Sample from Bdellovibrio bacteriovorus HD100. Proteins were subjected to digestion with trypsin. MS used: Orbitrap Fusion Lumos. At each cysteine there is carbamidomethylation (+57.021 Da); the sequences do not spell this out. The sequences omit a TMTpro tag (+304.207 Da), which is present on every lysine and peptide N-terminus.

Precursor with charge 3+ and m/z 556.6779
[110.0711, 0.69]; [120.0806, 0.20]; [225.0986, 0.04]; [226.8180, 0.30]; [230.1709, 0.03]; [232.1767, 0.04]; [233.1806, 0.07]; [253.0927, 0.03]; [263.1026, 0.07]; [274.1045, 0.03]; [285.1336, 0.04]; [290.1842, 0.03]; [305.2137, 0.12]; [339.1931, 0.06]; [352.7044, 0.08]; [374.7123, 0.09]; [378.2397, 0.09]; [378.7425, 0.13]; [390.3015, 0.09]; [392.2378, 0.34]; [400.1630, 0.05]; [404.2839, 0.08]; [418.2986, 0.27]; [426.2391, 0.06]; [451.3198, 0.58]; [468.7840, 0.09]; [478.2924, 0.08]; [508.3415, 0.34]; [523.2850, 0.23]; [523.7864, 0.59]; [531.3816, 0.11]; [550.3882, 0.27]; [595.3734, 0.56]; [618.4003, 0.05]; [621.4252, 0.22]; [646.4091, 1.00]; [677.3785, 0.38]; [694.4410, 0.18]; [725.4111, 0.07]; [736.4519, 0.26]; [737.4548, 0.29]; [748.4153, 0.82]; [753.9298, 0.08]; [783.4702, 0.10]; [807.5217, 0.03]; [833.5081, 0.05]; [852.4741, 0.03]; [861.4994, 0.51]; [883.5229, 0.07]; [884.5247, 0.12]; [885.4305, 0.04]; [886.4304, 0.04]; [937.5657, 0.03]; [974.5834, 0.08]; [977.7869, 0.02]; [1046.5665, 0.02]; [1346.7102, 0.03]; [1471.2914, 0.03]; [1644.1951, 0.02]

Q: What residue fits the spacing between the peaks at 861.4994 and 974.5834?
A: A gap of 113.0840 fits leucine or isoleucine (L/I), residue mass 113.0841.

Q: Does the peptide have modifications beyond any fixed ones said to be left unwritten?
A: Negative.

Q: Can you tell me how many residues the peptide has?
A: Number of residues: 11.

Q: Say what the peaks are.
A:
451.32  y1 +K
508.34  y2 +G
595.37  y3 +S
694.44  y4 +V
807.52  y5 +L
404.28  b1 +V
677.38  b4 +SAD
748.42  b5 +A
861.50  b6 +L
974.58  b7 +L
833.51  a6
274.10  int(SAD)
305.21  tag ion

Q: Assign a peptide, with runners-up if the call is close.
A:
- VSADALLVSGK 0.99

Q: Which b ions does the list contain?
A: b1, b4, b5, b6 and b7.